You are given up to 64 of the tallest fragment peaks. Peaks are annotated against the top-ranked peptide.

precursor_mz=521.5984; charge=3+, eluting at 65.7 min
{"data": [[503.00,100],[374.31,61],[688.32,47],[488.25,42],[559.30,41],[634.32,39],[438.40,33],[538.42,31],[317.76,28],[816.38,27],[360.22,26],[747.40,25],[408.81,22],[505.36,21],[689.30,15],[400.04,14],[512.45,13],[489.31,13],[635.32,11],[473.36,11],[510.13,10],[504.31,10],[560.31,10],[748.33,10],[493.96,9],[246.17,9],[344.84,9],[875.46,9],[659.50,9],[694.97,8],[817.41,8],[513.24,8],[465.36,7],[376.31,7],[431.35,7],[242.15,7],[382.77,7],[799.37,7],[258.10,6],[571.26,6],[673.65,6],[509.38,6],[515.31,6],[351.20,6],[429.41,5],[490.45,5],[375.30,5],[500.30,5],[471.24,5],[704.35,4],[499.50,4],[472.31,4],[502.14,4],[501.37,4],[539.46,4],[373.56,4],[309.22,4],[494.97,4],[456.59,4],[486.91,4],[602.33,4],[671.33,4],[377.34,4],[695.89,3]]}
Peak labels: y(2) = 246.17, b(3)^2 = 317.76, y(6)^2 = 344.84, y(3) = 360.22, b(4)^2 = 374.31, y(7)^2 = 408.81, b(5)^2 = 438.40, y(8)^2 = 465.36, y(4)-17 = 471.24, y(4) = 488.25, y(4)+i = 489.31, b(6)-18^2 = 493.96, b(6)^2 = 503.00, b(2) = 505.36, b(7)^2 = 538.42, y(5) = 559.30, y(5)+i = 560.31, b(8)^2 = 602.33, b(3) = 634.32, b(3)+i = 635.32, b(9)^2 = 659.50, y(6)-17 = 671.33, y(6) = 688.32, y(6)+i = 689.30, b(10)^2 = 694.97, b(4) = 747.40, b(4)+i = 748.33, y(7) = 816.38, y(7)+i = 817.41, b(5) = 875.46
Best candidate: [TMT6plex]-M[Oxidation]QELQEAQNAR
ID confidence: very strong, 99%
Mods: a TMT 6/10/11-plex tag on the N-terminus and oxidation on M1
Elemental formula: C60[13C]4H108N19[15N]O23S
Monoisotopic mass: 1561.7721 Da
Precursor error: +0.8 ppm
Explained intensity: 77%
Bonds covered: 9 of 10
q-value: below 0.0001
Protein: Tight junction protein 2 (TJP2, Q9UDY2)
Position in protein: 1097-1107
Species: Homo sapiens
Precursor neutral mass: 1561.773 Da

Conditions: The origin of the sample is Homo sapiens. Protein cleavage by trypsin. Fragmentation: CID; instrument: Orbitrap Fusion. Fragment tolerance: 0.5 m/z.